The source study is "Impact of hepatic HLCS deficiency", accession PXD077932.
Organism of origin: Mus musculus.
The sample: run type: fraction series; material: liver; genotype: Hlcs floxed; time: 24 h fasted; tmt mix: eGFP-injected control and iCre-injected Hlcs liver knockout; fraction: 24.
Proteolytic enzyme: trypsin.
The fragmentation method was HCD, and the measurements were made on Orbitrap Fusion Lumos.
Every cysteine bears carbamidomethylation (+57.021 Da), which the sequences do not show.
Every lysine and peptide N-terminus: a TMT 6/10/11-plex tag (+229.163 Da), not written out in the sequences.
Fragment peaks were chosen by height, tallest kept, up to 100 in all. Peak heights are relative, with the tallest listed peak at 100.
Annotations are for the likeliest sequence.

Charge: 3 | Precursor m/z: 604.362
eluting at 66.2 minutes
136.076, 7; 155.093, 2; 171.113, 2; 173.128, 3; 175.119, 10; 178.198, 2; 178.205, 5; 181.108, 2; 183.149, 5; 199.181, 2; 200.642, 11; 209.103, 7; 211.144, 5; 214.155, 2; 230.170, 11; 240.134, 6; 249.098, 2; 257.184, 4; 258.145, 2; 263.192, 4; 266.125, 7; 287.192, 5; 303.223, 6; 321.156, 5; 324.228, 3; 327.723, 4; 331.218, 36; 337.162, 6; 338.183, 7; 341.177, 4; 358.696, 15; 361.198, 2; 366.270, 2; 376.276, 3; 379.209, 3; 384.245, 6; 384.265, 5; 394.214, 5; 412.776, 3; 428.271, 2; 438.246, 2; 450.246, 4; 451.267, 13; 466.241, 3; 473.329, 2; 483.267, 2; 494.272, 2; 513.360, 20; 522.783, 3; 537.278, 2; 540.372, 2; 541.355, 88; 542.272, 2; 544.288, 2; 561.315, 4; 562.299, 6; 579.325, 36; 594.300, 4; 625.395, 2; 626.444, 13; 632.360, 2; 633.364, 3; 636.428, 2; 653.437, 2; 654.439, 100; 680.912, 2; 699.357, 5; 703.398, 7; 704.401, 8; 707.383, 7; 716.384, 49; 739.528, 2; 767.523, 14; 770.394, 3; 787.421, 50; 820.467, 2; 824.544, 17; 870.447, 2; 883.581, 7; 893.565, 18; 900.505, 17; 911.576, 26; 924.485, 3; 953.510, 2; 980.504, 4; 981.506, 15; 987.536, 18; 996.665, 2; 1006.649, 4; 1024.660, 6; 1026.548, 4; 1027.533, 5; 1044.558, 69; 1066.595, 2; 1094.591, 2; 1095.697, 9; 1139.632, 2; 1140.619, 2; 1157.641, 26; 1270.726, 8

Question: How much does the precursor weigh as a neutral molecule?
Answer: Take the m/z, subtract 1.00728, multiply what remains by 3, and you get 1810.064 Da.

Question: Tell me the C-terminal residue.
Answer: Arginine, symbol R.

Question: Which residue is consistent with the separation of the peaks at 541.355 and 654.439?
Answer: The spacing comes out at 113.084. That corresponds to leucine or isoleucine (L/I), residue mass 113.084.

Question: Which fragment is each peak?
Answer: immonium Y at 136.076; internal-LG at 171.113; y1 at 175.119; internal-AH-CO at 181.108; internal-PI-CO at 183.149; internal-AH at 209.103; internal-PI at 211.144; whole tag at 230.170; internal-LGS-H2O at 240.134; internal-LGS at 258.145; internal-HQ at 266.125; a1 at 303.223; y2-NH3 at 321.156; internal-PIL at 324.228; b1 at 331.218; internal-AHQ at 337.162; y2 at 338.183; y5²⁺ at 358.696; internal-HQI at 379.209; y6²⁺ at 394.214; b2 at 428.271; internal-LAHQ at 450.246; y3 at 451.267; y8²⁺ at 494.272; a3 at 513.360; y9²⁺ at 522.783; b3 at 541.355; internal-HQIY at 542.272; y4-H2O at 561.315; y4-NH3 at 562.299; y4 at 579.325; a4 at 626.444; b4-H2O at 636.428; b4 at 654.439; b11²⁺ at 680.912; y5-NH3 at 699.357; y5 at 716.384; a5 at 739.528; b5 at 767.523; y6-NH3 at 770.394; y6 at 787.421; b6 at 824.544; a7 at 883.581; b7-H2O at 893.565; y7 at 900.505; b7 at 911.576; y8 at 987.536; a8 at 996.665; b8-H2O at 1006.649; b8 at 1024.660; y9-H2O at 1026.548; y9-NH3 at 1027.533; y9 at 1044.558; b9 at 1095.697; y10-H2O at 1139.632; y10-NH3 at 1140.619; y10 at 1157.641; y11 at 1270.726

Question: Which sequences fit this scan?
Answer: TPILLGSLAHQIYR
Probability: 99%

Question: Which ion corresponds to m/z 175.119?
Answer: That's y1 at m/z 175.119, in other words the last residue (R), charge 1+.